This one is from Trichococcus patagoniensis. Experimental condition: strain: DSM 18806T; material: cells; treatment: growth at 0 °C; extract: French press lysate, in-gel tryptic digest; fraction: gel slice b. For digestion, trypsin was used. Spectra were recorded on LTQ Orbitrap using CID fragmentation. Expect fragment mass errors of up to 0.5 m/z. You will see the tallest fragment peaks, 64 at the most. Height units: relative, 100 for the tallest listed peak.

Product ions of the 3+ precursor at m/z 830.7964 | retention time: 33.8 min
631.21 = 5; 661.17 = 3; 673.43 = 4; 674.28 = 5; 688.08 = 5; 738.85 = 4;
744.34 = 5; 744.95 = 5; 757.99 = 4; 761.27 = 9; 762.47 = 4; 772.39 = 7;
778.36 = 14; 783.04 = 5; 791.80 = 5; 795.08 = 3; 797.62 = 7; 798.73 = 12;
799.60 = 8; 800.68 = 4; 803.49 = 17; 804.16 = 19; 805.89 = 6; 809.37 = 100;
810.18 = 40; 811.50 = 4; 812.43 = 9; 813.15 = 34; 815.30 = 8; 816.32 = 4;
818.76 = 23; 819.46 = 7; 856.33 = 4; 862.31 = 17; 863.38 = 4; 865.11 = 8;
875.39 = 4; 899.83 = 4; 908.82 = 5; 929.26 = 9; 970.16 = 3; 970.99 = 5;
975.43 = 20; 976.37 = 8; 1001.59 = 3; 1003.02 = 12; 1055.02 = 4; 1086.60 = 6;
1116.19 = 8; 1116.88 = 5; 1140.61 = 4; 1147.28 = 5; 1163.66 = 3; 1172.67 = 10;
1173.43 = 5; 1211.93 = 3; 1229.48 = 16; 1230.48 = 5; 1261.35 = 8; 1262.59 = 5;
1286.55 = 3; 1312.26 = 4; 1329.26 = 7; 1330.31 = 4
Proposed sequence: GTTNLM[Oxidation]KIQLIGTKLTSGQGIGDK, probability 0.99
Mods: oxidation on M6 | Elemental formula: C106H188N30O36S | Calculated mass: 2489.3523 Da | Explained intensity: 29% | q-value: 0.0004 | Protein's organism: Trichococcus patagoniensis | Observed mass: 2489.367 Da
Fragment matches: y13 2+ (631.21), y7 (674.28), y8 (761.27), y8 isotope (762.47), y22 3+ (778.36), y9 (862.31), y9 isotope (863.38), y17 2+ (865.11), b8 (875.39), y18 2+ (929.26), y10 (975.43), y10 isotope (976.37), b19 2+ (1001.59), y19 2+ (1003.02), y21 2+ (1116.19), b23 2+ (1172.67), b11 (1229.48), b11 isotope (1230.48), y13 (1261.35), b12 (1286.55)